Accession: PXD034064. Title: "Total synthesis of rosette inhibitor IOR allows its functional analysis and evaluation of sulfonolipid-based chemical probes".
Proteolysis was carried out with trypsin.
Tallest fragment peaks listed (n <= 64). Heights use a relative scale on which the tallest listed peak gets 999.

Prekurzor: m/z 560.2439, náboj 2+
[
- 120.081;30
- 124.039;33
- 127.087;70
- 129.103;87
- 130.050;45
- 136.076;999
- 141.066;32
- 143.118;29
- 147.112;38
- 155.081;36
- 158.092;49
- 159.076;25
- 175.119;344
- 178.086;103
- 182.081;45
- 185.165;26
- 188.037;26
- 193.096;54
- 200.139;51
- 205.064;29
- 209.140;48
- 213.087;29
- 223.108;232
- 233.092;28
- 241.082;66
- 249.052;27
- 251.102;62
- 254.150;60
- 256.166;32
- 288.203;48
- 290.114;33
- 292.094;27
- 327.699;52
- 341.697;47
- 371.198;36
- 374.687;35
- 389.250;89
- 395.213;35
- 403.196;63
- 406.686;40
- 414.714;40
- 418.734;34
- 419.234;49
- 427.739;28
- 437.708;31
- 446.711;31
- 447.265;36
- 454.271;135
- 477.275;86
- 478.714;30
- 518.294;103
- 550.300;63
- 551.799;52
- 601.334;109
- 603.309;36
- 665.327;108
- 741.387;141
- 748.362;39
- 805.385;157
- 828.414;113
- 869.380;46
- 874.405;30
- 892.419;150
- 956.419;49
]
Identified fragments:
* 175.119 = y1+ +R
* 288.203 = y2+ +I
* 389.250 = y3+ +T
* 518.294 = y4+ +E
* 665.327 = y5+ +M[+15.9949]
* 406.686 = y6++ +M[+15.9949]
* 869.380 = y7+ +G
* 956.419 = y8+ +S
* 478.714 = y8++
* 251.102 = b2+ +YS
* 158.092 = y1-NH3+
* 601.334 = y5-CH4SO+
* 748.362 = y6-CH4SO+
* 374.687 = y6-CH4SO++
* 805.385 = y7-CH4SO+
* 892.419 = y8-CH4SO+
* 446.711 = y8-CH4SO++
* 233.092 = b2-H2O+
* 290.114 = b3-H2O+
* 223.108 = a2+
* 205.064 = int(GM[+15.9949])
* 292.094 = int(SGM[+15.9949])
* 136.076 = imm Y
Peptide call: YSGM[+15.9949]M[+15.9949]ETIR (99%)
Molecular formula: C45H74N12O17S2
Calculated mass: 1118.4736 Da
Precursor error: -0.3 ppm
Explained intensity: 57%
Bonds covered: 8 of 8
Protein match: Myosin-VIIa (PTSG_01118, F2U0V3)
Protein positions: 660-668
Neutral mass: 1118.473 Da